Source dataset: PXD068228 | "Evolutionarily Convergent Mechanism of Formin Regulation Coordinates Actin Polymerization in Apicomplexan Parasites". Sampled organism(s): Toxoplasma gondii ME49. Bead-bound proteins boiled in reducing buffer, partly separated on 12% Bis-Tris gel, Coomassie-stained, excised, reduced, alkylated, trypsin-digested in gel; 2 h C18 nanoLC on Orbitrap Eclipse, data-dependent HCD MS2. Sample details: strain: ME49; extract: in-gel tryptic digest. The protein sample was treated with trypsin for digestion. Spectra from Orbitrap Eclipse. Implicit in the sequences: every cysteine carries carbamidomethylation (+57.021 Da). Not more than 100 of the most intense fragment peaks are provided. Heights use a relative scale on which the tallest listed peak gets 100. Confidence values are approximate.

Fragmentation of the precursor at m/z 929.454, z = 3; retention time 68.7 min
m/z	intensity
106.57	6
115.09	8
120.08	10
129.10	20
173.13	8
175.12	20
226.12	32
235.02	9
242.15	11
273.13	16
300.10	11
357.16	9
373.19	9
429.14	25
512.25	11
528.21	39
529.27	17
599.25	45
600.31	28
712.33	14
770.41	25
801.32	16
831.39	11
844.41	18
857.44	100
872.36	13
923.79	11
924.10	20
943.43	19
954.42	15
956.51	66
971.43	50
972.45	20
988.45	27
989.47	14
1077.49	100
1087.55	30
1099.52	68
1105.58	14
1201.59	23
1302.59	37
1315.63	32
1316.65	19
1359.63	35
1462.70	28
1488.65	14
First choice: NWNDRDAVKPQFNNMVSGIAPQER
Conf.: secure, 99%
Chemical formula: C119H184N38O38S
From protein: Rhoptry neck protein RON8 (RON8, S8F1T4)
Species: Toxoplasma gondii
Precursor neutral mass: 2785.340 Da
Fragment assignments:
mz,ion
175.12,y1+
529.27,y4+
600.31,y5+
770.41,y7+
857.44,y8+
956.51,y9+
1087.55,y10+
1201.59,y11+
1315.63,y12+
1462.70,y13+
844.41,y15++
801.32,b6+
872.36,b7+
971.43,b8+
1099.52,b9+
512.25,y4-NH3+
273.13,a2+
943.43,a8+
226.12,internal PQ
242.15,internal GIA
373.19,internal PQF
120.08,imm. F